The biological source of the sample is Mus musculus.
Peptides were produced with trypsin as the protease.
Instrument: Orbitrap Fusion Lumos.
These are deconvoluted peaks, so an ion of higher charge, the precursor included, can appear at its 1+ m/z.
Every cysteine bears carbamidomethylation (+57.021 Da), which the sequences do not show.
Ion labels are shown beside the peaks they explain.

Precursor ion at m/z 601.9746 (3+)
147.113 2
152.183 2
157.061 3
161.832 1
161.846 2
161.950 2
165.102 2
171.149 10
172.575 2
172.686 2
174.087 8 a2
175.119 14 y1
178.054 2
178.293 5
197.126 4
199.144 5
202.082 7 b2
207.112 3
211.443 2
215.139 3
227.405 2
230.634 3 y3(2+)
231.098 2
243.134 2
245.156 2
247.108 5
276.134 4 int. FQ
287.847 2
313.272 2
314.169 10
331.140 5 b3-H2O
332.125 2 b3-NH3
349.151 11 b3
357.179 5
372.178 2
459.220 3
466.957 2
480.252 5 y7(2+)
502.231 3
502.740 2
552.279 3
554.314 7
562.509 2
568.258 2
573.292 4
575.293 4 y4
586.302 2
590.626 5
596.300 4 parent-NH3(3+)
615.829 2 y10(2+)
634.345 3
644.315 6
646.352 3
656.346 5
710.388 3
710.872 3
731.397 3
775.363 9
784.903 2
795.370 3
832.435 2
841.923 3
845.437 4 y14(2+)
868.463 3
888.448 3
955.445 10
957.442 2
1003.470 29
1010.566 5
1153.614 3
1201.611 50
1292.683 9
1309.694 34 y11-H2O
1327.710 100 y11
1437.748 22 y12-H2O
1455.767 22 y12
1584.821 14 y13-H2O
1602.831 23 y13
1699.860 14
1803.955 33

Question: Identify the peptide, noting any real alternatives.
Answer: NSFQPISALRDDERR (99%)

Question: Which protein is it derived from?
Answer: RNA-binding protein 10 (Rbm10, Q99KG3), residues 671 to 685.

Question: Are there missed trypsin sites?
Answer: Cleavage was missed after R10 and R14, for a total of 2.

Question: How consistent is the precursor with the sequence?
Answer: Calculated m/z: 601.9747; error: -0.2 ppm.